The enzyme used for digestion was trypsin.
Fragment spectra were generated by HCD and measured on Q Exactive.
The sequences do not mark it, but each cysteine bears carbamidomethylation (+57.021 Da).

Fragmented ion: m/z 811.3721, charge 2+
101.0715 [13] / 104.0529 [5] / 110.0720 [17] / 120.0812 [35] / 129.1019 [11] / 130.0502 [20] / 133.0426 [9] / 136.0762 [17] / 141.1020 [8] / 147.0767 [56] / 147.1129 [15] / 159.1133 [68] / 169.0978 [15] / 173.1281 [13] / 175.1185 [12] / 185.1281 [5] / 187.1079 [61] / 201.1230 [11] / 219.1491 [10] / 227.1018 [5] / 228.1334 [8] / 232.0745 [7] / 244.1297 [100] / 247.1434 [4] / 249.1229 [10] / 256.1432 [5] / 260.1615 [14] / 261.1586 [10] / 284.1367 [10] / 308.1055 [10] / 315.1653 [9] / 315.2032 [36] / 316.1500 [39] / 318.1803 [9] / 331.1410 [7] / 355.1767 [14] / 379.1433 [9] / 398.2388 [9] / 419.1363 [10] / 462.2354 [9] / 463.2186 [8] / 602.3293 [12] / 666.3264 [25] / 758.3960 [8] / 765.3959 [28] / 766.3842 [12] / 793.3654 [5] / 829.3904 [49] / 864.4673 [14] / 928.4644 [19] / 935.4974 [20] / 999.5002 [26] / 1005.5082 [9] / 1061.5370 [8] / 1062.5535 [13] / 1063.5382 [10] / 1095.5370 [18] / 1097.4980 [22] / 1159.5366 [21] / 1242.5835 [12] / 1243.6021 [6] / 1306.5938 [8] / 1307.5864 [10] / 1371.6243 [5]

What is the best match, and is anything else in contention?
{"SVEFCAVYGFM[Oxidation]PAK": "99%"}

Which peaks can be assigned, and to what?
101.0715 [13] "?" / 104.0529 [5] "immonium M" / 110.0720 [17] "?" / 120.0812 [35] "immonium F" / 129.1019 [11] "y1-H2O" / 130.0502 [20] "?" / 133.0426 [9] "immonium C(cam)" / 136.0762 [17] "immonium Y" / 141.1020 [8] "?" / 147.0767 [56] "?" / 147.1129 [15] "y1" / 159.1133 [68] "a2" / 169.0978 [15] "b2-H2O" / 173.1281 [13] "?" / 175.1185 [12] "?" / 185.1281 [5] "?" / 187.1079 [61] "b2" / 201.1230 [11] "y2-NH3" / 219.1491 [10] "?" / 227.1018 [5] "?" / 228.1334 [8] "?" / 232.0745 [7] "internal CA" / 244.1297 [100] "?" / 247.1434 [4] "?" / 249.1229 [10] "?" / 256.1432 [5] "?" / 260.1615 [14] "?" / 261.1586 [10] "?" / 284.1367 [10] "?" / 308.1055 [10] "internal FC" / 315.1653 [9] "?" / 315.2032 [36] "y3" / 316.1500 [39] "b3" / 318.1803 [9] "?" / 331.1410 [7] "internal CAV" / 355.1767 [14] "?" / 379.1433 [9] "internal FCA" / 398.2388 [9] "y4-CH4SO" / 419.1363 [10] "?" / 462.2354 [9] "y4" / 463.2186 [8] "b4" / 602.3293 [12] "y6-CH4SO" / 666.3264 [25] "y6" / 758.3960 [8] "?" / 765.3959 [28] "y7-CH4SO" / 766.3842 [12] "?" / 793.3654 [5] "b7" / 829.3904 [49] "y7" / 864.4673 [14] "y8-CH4SO" / 928.4644 [19] "y8" / 935.4974 [20] "y9-CH4SO" / 999.5002 [26] "y9" / 1005.5082 [9] "?" / 1061.5370 [8] "?" / 1062.5535 [13] "?" / 1063.5382 [10] "?" / 1095.5370 [18] "y10-CH4SO" / 1097.4980 [22] "?" / 1159.5366 [21] "y10" / 1242.5835 [12] "?" / 1243.6021 [6] "?" / 1306.5938 [8] "y11" / 1307.5864 [10] "y11 isotope" / 1371.6243 [5] "?"